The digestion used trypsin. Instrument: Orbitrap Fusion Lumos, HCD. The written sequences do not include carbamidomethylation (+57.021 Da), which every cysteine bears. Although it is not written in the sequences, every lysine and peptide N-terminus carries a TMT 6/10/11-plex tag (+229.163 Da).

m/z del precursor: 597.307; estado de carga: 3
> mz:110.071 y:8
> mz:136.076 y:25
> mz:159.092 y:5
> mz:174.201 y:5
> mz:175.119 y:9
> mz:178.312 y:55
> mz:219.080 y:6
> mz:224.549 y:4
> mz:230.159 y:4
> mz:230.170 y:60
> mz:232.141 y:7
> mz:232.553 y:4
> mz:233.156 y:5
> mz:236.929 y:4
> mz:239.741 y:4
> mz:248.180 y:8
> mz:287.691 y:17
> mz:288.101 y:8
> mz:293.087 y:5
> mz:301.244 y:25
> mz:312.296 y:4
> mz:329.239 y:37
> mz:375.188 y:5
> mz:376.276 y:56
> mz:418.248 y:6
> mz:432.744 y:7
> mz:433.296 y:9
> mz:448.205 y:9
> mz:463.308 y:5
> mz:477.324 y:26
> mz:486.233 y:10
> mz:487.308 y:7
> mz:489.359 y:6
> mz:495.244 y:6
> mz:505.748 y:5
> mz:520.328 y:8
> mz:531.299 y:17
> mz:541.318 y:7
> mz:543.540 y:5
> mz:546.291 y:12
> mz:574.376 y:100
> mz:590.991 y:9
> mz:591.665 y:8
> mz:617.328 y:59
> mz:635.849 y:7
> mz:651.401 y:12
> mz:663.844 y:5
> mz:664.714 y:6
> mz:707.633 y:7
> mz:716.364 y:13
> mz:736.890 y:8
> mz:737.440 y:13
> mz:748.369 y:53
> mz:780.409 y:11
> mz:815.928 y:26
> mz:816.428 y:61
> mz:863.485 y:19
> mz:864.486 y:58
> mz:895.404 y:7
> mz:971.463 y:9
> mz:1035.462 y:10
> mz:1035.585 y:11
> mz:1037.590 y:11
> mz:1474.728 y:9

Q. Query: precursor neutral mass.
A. 1788.899 Da, found by subtracting 1.00728 from the m/z and multiplying the difference by 3.

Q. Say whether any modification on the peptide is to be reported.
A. Yes, namely oxidation on M6.

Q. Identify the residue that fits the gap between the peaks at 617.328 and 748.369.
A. It works out to 131.041, which fits methionine (M) (residue mass 131.040).

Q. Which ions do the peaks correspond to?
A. {"376.276": "y1 +K", "477.324": "y2 +T", "574.376": "y3 +P", "287.691": "y3²⁺", "737.440": "y4 +Y", "546.291": "b3 +CGV", "617.328": "b4 +A", "748.369": "b5 +M", "895.404": "b6 +M(ox)", "230.159": "y2-H2O²⁺", "1035.462": "b8-H2O", "136.076": "Imm-Y", "230.170": "tag ion"}

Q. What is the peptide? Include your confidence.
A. CGVAMM(ox)ASYPTK
ID confidence: secure

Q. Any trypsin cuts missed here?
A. None.

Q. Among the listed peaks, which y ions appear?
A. y1, y2, y3 and y4.

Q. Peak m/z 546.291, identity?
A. m/z 546.291, ion b3, the first 3 residues (CGV), charge 1+.

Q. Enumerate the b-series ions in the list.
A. b3, b4, b5 and b6.